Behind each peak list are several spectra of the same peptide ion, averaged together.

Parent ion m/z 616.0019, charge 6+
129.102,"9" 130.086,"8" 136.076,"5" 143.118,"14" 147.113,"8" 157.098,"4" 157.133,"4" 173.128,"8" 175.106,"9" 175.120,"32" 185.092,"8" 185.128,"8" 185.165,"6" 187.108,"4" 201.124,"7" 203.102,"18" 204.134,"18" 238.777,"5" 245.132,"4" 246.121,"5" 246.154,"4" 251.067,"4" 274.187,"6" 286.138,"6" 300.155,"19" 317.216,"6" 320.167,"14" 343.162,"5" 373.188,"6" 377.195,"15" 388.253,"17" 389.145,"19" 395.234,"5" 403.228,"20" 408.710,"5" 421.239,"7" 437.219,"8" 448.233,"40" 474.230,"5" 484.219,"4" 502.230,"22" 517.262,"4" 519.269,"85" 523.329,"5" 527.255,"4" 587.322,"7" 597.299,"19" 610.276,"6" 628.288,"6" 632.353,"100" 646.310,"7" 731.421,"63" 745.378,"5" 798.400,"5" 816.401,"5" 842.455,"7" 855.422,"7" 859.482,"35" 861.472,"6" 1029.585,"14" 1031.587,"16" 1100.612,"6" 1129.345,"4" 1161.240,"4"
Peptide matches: {"GWRIGAENSGHVILLDKTTTGDGIVAGLQVLAAMAR": "90%"}
Modifications: none
Molecular formula: C161H268N48O49S
Calculated monoisotopic mass: 3689.9675 Da
From protein: Phosphoglucosamine mutase (glmM, P31120)
Residues the ladder does not order: G1-V25, G27-L28
Peak labels:
157.133: internal-LA-CO
175.106: internal-TT-CO
175.120: y1
185.092: internal-TT-H2O
185.128: internal-LA
203.102: internal-TT
246.154: y2
286.138: internal-DGI
343.162: internal-GDGI
377.195: y3
448.233: y4
519.269: y5
632.353: y6
731.421: y7
842.455: y8-NH3
859.482: y8
1029.585: y10
1100.612: y11

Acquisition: Organism: Escherichia coli. Ions fragmented via HCD.